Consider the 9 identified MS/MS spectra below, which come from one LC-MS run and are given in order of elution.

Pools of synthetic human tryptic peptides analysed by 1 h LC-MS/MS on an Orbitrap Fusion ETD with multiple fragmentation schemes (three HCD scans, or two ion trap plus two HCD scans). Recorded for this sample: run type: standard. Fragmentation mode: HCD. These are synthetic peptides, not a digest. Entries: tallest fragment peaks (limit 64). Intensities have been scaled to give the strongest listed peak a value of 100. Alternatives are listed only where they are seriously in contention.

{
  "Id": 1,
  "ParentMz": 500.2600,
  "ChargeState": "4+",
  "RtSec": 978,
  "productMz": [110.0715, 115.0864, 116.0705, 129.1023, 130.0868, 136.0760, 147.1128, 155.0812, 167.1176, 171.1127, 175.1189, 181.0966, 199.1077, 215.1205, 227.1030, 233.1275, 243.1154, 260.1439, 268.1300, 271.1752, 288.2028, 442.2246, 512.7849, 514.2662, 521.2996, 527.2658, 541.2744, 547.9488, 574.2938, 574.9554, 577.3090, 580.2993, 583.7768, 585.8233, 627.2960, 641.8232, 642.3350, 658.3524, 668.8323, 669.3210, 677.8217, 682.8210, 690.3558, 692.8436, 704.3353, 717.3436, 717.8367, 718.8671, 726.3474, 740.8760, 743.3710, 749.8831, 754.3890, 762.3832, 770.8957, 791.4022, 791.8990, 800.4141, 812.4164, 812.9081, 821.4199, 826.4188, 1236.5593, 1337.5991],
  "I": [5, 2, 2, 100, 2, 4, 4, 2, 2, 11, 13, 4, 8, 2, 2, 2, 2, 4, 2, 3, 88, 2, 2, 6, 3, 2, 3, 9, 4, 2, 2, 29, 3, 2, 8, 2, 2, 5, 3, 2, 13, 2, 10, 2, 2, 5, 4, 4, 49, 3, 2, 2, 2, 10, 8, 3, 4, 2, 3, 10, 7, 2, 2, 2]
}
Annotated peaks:
mz,ion
175.12,y1 +R
288.20,y2 +I
658.35,y6
521.30,y9(2+) +ARR
585.82,y10(2+) +E
770.90,y14(2+)
514.27,y14(3+)
821.42,y15(2+) +T
547.95,y15(3+)
580.30,y16(3+) +P
260.14,b2 +MK
271.18,y2-17
512.78,y9-17(2+)
577.31,y10-17(2+)
641.82,y11-17(2+)
690.36,y12-17(2+)
718.87,y13-17(2+)
762.38,y14-17(2+)
812.42,y15-18(2+)
812.91,y15-17(2+)
243.12,b2-17
527.27,b5-18
155.08,int(GP)
171.11,int(PT-28)
181.10,int(PT-18)
199.11,int(PT)
227.10,int(PE)
Best match: MKPTSGPEEARRPASDIR
How sure: 90%
Error: -0.2 ppm | Neutral mass: 1997.011 Da

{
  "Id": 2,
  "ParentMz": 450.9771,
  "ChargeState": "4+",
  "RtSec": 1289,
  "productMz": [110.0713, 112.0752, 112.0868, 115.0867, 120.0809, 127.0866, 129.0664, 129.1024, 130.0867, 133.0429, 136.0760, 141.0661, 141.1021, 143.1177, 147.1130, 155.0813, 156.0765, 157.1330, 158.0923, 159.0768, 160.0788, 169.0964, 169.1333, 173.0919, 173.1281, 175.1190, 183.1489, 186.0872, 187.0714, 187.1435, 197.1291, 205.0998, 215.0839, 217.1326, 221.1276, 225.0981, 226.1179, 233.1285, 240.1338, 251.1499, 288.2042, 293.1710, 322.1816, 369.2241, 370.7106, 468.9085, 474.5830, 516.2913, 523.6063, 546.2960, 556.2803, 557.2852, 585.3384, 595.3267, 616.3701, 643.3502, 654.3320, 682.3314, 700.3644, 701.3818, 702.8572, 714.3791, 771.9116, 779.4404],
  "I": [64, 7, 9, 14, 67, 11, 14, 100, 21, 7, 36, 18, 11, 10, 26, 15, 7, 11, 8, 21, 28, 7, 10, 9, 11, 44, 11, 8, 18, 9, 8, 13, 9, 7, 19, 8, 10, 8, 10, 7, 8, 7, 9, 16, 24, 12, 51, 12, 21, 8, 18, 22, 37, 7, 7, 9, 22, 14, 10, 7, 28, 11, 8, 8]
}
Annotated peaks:
mz,ion
175.12,y1 +R
369.22,y3 +PP
370.71,y7(2+)
556.28,y12(2+)
474.58,y15(3+) +PGR
523.61,y16(3+) +F
557.29,y17(3+) +T
158.09,y1-17
595.33,y5-17
654.33,y14-17(2+)
702.86,y15-17(2+)
215.08,b2-18
205.10,a2
186.09,int(AGG)
112.09,imm(R-17)
120.08,imm(F)
Best match: MTFPGRAGGGEAGSRPPR
How sure: 90%
Error: -3.1 ppm | Neutral mass: 1799.879 Da

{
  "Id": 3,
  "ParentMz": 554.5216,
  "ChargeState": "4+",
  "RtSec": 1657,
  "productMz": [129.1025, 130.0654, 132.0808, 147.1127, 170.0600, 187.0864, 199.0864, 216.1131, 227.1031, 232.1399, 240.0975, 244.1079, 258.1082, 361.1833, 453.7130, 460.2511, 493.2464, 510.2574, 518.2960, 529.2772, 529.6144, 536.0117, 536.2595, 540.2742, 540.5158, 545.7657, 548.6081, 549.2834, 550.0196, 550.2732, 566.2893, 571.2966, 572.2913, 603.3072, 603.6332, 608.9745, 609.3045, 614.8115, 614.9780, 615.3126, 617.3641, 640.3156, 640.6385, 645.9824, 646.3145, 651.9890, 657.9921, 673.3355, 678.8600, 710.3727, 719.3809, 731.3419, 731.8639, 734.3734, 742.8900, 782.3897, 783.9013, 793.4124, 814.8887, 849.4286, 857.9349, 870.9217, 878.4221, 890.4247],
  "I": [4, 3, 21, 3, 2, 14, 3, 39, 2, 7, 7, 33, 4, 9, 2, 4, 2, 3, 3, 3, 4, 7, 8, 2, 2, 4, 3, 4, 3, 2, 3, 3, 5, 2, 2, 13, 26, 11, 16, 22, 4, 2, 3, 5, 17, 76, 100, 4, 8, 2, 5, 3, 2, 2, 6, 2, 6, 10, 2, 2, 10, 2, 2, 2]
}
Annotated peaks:
mz,ion
232.14,y2 +GR
361.18,y3 +E
460.25,y4 +V
493.25,y8(2+)
571.30,y9(2+) +R
614.81,y10(2+) +S
678.86,y11(2+) +K
742.89,y12(2+) +Q
793.41,y13(2+) +T
529.28,y13(3+)
857.93,y14(2+) +E
572.29,y14(3+)
614.98,y15(3+) +Q
657.99,y16(3+) +E
244.11,b2 +GW
734.37,y12-17(2+)
849.43,y14-17(2+)
216.11,a2
550.02,prec-18(4+)
240.10,int(EQ-18)
258.11,int(EQ)
529.61,y13(3+) iso1
550.27,prec-18(4+) iso1
615.31,y15(3+) iso1
Best match: GWEQETQKSRPWNQVEGR
How sure: 99%
Error: +0.3 ppm | Neutral mass: 2214.057 Da

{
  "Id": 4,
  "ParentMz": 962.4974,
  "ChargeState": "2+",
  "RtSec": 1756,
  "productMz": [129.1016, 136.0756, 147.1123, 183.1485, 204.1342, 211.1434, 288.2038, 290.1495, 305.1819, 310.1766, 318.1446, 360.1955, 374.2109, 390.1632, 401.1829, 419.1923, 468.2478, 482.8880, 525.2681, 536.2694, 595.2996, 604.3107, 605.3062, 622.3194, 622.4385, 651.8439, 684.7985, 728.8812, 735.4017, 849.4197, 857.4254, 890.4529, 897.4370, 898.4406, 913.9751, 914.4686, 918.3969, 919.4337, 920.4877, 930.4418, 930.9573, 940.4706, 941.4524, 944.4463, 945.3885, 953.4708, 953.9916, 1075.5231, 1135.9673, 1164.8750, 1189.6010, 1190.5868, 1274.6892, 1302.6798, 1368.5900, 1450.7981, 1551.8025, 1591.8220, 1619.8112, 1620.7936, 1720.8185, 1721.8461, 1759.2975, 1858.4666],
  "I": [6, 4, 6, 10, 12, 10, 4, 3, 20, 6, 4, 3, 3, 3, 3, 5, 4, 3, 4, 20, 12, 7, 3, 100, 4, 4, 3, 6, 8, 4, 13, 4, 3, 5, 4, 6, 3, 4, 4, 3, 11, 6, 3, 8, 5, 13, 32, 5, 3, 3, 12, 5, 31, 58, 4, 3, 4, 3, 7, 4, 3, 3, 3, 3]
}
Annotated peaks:
mz,ion
147.11,y1 +K
204.13,y2 +G
305.18,y3 +T
468.25,y4 +Y
525.27,y5 +G
622.32,y6 +P
735.40,y7 +I
920.49,y9 +AN
857.43,y16(2+)
913.98,y17(2+) +L
211.14,b2 +PL
374.21,b3 +Y
1189.60,b11
595.30,b11(2+)
1302.68,b12 +I
651.84,b12(2+)
728.88,b14(2+) +PG
1619.81,b15 +Y
129.10,y1-18
604.31,y6-18
183.15,a2
1274.69,a12
1591.82,a15
953.99,prec-17(2+)
318.14,int(PGY)
419.19,int(PGYT)
136.08,imm(Y)
914.47,y17(2+) iso1
Best match: PLYTNTSRAANIPGYTGK
How sure: 99%
Error: -2.5 ppm | Neutral mass: 1922.980 Da

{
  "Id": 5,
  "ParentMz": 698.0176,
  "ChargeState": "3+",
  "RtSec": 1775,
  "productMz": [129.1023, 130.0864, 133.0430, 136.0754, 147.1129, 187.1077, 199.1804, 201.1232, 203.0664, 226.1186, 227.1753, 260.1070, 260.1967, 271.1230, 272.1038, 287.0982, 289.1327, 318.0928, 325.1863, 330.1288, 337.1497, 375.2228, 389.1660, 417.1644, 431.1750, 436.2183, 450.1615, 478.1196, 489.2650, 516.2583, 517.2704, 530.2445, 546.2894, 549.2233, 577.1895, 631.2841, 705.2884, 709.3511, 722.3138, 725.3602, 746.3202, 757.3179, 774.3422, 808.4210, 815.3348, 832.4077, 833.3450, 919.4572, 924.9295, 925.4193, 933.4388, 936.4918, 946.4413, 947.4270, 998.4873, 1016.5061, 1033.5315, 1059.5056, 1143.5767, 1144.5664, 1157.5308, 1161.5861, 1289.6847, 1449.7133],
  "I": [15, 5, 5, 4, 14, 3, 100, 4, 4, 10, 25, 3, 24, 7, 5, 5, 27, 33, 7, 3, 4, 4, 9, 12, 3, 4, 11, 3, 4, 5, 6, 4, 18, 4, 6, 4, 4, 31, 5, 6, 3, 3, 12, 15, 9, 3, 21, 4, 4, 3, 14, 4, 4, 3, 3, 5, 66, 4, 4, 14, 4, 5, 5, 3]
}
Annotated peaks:
mz,ion
147.11,y1 +K
260.20,y2 +I
375.22,y3 +D
489.27,y4 +N
546.29,y5 +G
709.35,y6 +Y
808.42,y7 +V
1033.53,y9 +PQ
517.27,y9(2+)
1161.59,y10 +Q
1289.68,y11 +K
1449.71,y12 +C[+57.0215]
725.36,y12(2+)
832.41,y14(2+) +DV
933.44,y16(2+) +SD
227.18,b2 +II
1059.51,b9
129.10,y1-18
130.09,y1-17
919.46,y8-17
1016.51,y9-17
1143.58,y10-18
1144.57,y10-17
924.93,y16-17(2+)
199.18,a2
201.12,int(IS)
203.07,int(SD)
226.12,int(QP)
260.11,int(VC[+57.0215])
287.10,int(GND)
289.13,int(C[+57.0215]K)
318.09,int(SDD)
325.19,int(PQV)
330.13,int(DDV)
417.16,int(SDDV)
431.18,int(ISDD)
450.16,int(YGND)
516.26,int(VC[+57.0215]KQ)
133.04,imm(C(cam))
136.08,imm(Y)
Best match: IISDDVC[+57.0215]KQPQVYGNDIK
How sure: 99%
Error: +0.2 ppm | Neutral mass: 2091.031 Da

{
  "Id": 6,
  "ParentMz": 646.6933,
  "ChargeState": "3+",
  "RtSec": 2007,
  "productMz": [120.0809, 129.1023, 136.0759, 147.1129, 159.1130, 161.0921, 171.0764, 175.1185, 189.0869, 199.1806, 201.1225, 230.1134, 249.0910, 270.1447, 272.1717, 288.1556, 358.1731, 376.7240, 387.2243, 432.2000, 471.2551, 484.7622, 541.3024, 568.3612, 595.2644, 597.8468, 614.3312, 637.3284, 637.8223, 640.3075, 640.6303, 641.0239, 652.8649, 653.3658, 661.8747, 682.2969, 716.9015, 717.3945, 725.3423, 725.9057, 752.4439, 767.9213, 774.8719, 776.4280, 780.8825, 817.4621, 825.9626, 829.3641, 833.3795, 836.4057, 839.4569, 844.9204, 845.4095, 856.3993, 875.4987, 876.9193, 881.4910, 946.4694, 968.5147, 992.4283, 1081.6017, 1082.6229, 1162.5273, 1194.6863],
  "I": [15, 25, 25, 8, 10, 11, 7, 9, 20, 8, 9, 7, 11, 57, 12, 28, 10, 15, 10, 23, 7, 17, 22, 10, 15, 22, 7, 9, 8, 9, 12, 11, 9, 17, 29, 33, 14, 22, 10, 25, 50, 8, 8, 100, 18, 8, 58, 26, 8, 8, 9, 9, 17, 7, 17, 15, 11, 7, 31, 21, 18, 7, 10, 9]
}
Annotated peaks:
mz,ion
175.12,y1 +R
272.17,y2 +P
568.36,y5 +PKA
752.44,y7 +PS
376.72,y7(2+)
881.49,y8 +E
968.51,y9 +S
484.76,y9(2+)
1081.60,y10 +L
541.30,y10(2+)
1194.69,y11 +L
597.85,y11(2+)
661.87,y12(2+) +Q
725.91,y13(2+) +Q
776.43,y14(2+) +T
825.96,y15(2+) +V
875.50,y16(2+) +V
189.09,b2 +TS
288.16,b3 +V
387.22,b4 +V
652.86,y12-18(2+)
653.37,y12-17(2+)
716.90,y13-18(2+)
717.39,y13-17(2+)
767.92,y14-17(2+)
171.08,b2-18
270.14,b3-18
839.46,b8-18
161.09,a2
641.02,prec-17(3+)
201.12,int(VT)
230.11,int(TQ)
358.17,int(TQQ)
471.26,int(TQQL)
Best match: TSVVTQQLLSEPSPKAPR
How sure: 99%
Error: -0.1 ppm | Neutral mass: 1937.058 Da

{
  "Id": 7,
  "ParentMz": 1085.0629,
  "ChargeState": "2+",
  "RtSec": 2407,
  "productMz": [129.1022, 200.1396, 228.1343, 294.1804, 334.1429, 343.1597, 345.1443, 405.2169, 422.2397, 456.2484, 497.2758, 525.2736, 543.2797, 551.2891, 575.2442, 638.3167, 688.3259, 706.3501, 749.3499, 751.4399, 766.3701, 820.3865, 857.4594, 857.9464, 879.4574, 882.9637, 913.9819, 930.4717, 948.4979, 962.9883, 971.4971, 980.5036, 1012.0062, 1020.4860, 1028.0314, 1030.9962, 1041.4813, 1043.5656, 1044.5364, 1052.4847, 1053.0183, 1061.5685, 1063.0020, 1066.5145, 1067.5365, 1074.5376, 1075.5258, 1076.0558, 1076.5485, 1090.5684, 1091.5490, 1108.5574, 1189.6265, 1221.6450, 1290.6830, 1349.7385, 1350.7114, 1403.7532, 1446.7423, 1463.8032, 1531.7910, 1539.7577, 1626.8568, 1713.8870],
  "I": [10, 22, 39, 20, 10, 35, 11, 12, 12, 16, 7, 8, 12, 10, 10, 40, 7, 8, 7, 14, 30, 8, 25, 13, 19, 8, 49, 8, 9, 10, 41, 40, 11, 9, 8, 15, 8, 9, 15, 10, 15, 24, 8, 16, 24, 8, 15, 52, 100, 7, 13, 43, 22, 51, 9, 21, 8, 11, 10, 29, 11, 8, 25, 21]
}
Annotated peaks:
mz,ion
294.18,y2 +FK
422.24,y3 +Q
551.29,y4 +E
638.32,y5 +S
766.37,y6 +Q
879.46,y7 +L
980.50,y8 +T
1108.56,y9 +Q
1221.65,y10 +L
1349.74,y11 +K
1463.80,y12 +N
1626.86,y13 +Y
1713.89,y14 +S
857.46,y14(2+)
913.98,y15(2+) +L
971.50,y16(2+) +D
1028.03,y17(2+) +L
228.13,b2 +NL
343.16,b3 +D
456.25,b4 +L
543.28,b5 +S
706.35,b6 +Y
820.39,b7 +N
1061.57,b9 +KL
1189.63,b10 +Q
1290.68,b11 +T
1403.75,b12 +L
1531.79,b13 +Q
1012.01,b17(2+)
129.10,y1-18
405.22,y3-17
749.35,y6-17
1090.57,y9-18
1091.55,y9-17
1446.74,y12-17
962.99,y16-17(2+)
525.27,b5-18
688.33,b6-18
930.47,b8-18
1043.57,b9-18
1044.54,b9-17
200.14,a2
1076.06,prec-18(2+)
1076.55,prec-17(2+)
Best match: NLDLSYNKLQTLQSEQFK
How sure: 99%
Error: -0.0 ppm | Neutral mass: 2168.111 Da

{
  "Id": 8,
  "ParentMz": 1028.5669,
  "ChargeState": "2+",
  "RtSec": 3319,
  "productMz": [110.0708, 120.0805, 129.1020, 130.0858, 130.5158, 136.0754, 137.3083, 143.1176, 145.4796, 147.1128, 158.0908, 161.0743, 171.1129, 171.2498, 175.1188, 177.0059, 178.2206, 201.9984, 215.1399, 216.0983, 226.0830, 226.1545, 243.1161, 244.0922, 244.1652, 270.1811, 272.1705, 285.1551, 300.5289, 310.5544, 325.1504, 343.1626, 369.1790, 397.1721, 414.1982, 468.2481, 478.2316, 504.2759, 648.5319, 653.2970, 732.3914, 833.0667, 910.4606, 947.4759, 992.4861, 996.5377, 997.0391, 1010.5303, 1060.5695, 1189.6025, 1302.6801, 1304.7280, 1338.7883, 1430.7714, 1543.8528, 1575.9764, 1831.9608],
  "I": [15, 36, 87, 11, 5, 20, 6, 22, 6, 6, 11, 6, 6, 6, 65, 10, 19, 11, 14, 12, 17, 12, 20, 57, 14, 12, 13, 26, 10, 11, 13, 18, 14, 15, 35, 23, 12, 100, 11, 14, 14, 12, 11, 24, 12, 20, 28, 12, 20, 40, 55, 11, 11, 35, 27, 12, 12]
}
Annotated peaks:
mz,ion
175.12,y1 +R
504.28,y4 +SLE
732.39,y6 +ID
947.48,y8 +SQ
1060.57,y9 +I
1189.60,y10 +E
1302.68,y11 +I
1430.77,y12 +K
1543.85,y13 +I
171.11,b2 +GL
285.16,b3 +N
414.20,b4 +E
158.09,y1-17
397.17,b4-17
143.12,a2
216.10,int(SQ)
226.08,int(NE-18)
244.09,int(NE)
325.15,int(NEV-18)
343.16,int(NEV)
Best match: GLNEVIKIEISQIDSLER
How sure: 99%
Error: -0.9 ppm | Neutral mass: 2055.119 Da

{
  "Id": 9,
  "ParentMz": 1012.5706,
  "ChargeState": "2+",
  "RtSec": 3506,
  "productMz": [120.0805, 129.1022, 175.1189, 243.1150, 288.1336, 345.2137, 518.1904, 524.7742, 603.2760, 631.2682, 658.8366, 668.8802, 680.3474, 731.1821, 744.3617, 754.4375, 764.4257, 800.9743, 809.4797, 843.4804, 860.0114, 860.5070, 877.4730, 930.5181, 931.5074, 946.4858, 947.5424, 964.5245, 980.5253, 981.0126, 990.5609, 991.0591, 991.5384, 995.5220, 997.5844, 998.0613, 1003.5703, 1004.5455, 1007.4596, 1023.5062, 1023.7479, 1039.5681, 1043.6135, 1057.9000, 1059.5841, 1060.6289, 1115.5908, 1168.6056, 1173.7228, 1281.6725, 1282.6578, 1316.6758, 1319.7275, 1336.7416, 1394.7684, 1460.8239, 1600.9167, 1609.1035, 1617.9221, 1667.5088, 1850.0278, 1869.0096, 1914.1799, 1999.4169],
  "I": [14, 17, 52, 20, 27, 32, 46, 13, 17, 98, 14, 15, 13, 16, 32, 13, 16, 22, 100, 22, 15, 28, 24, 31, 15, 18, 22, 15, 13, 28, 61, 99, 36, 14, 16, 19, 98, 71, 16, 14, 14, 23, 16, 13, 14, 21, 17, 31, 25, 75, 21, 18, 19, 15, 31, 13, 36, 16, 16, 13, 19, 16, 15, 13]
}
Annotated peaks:
mz,ion
175.12,y1 +R
860.51,y7
947.54,y8 +S
1060.63,y9 +L
1173.72,y10 +L
668.88,y11(2+) +Y
1617.92,y14 +PAL
809.48,y14(2+)
860.01,y15(2+) +T
964.52,b9
1850.03,b17
843.48,y7-17
930.52,y8-17
1043.61,y9-17
1319.73,y11-17
1600.92,y14-17
800.97,y14-17(2+)
288.13,b3-18
946.49,b9-18
1059.58,b10-18
1003.57,prec-18(2+)
120.08,imm(F)
Best match: FSATPALYLLSPFSVVRR
How sure: 90%
Error: +0.6 ppm | Neutral mass: 2023.127 Da